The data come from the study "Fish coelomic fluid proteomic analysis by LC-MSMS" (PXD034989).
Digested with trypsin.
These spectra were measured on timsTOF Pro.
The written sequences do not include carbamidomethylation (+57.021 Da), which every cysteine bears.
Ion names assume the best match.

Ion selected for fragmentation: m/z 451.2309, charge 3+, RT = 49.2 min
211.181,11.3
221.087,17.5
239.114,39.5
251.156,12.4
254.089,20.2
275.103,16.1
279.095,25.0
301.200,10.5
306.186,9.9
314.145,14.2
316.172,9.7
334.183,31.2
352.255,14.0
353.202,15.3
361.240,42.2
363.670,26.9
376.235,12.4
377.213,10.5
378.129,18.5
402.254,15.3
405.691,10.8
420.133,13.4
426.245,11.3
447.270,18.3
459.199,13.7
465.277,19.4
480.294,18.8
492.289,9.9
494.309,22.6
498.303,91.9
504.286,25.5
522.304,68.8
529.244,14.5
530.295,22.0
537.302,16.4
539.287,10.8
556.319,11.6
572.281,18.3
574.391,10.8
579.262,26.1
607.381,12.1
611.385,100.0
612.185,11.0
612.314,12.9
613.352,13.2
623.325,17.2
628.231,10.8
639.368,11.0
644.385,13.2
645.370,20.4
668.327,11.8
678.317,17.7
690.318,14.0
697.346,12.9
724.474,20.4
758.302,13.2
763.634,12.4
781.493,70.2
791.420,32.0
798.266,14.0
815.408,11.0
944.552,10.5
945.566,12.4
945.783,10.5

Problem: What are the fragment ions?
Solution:
361.240: y3
498.303: y4
611.385: y5
724.474: y6
781.493: y7
944.552: y8
537.302: y9^2
279.095: b2
628.231: b5
480.294: y4-H2O

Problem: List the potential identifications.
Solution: YDEYGLIHTIK
Match probability: 0.99
Lower-ranked matches: none in contention

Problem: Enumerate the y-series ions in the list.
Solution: y3, y4, y5, y6, y7, y8 and y9.

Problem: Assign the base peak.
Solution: m/z 611.385 = y5; the last 5 residues (IHTIK), charge 1+.

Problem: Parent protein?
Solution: Lipocalin-like isoform X1 (LOC113066012, A0A6P6M9R5, Carassius auratus), residues 122 to 132.

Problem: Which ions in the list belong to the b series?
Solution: b2 and b5.